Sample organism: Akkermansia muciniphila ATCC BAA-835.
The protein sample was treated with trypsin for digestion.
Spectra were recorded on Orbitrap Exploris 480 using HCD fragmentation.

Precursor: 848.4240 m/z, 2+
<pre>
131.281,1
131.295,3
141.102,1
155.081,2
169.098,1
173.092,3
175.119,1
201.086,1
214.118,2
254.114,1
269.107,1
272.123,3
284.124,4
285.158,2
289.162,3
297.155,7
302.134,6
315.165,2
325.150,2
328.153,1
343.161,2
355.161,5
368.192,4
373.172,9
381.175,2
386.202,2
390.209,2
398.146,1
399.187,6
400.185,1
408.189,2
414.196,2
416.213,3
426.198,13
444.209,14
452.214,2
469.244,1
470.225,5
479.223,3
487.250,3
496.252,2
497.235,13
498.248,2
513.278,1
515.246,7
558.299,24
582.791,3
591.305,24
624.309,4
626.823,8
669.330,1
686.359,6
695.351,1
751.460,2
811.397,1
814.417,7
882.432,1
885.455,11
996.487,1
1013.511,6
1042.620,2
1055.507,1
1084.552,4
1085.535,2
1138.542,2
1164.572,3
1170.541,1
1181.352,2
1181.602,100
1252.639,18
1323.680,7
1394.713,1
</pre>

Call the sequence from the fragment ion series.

A neutral mass of 1694.833 Da follows from the precursor at m/z 848.4240 with charge 2+.

y ladder from the C-terminus, baseline water + proton = 19.018:
y1 175.119: +156.101 = R
y ion 289.162: +114.043 = maybe N, or G + G
y ion 390.209: +101.047 = T
y ion 558.299: +168.090 = a gap consistent with A + P
y ion 686.359: +128.060 = Q
y ion 814.417: +128.058 = Q
y ion 885.455: +71.038 = A
y ion 1013.511: +128.056 = Q
y ion 1084.552: +71.041 = A
y ion 1181.602: +97.050 = P
y ion 1252.639: +71.037 = A
y ion 1323.680: +71.041 = A
y ion 1394.713: +71.033 = A
Whole peptide (MH+) minus the last y ion: 301.13 = an unread stretch

b series, reading in from the N-terminus, initial value a proton (1.007):
b2 173.092: +172.085 = a gap consistent with A + T
b3 302.134: +129.042 = E
b4 373.172: +71.038 = A
b5 444.209: +71.037 = A
b6 515.246: +71.037 = A
b ion 811.397: +296.151 = an unread stretch
b ion 882.432: +71.035 = A
b ion 1138.542: +256.110 = maybe Q + Q

So far the sequence reads <gap 172.085>EAAAPAQAQQ<gap 168.090>T<gap 114.043>R, with masses in place of the unread parts.

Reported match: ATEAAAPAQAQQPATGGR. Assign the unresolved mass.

172.085 Da is AT, whose residues add up to 172.085.
168.090 Da is PA, whose residues add up to 168.090.
114.043 Da is GG, whose residues add up to 114.043.
Its calculated mass is 1694.834 Da, and the precursor gives 1694.833.

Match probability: 99%
Peak labels: 1181.602 y12; 558.299 y6; 591.305 y12^2; 1252.639 y13; 444.209 b5; 426.198 b5-H2O; 497.235 b6-H2O; 885.455 y9; 373.172 b4; 626.823 y13^2; 1323.680 y14; 515.246 b6; 297.155 PAQ internal; 814.417 y8; 686.359 y7; 302.134 b3; 1013.511 y10; 355.161 b4-H2O; 1084.552 y11; 624.309 PAQAQQ internal; 368.192 APAQ internal; 284.124 b3-H2O; 582.791 y12-NH3^2; 416.213 a5; 1164.572 y12-NH3; 289.162 y3; 487.250 a6; 173.092 b2; 272.123 EAA internal; 390.209 y4; 496.252 PAQAQ internal; 343.161 EAAA internal; 1138.542 b12; 214.118 AAA internal; 155.081 b2-H2O; 201.086 EA internal; 882.432 b10; 169.098 AP internal; 669.330 y7-NH3; 1394.713 y15; 175.119 y1; 996.487 y10-NH3; 811.397 b9; 254.114 EAA-H2O internal; 141.102 AP-CO internal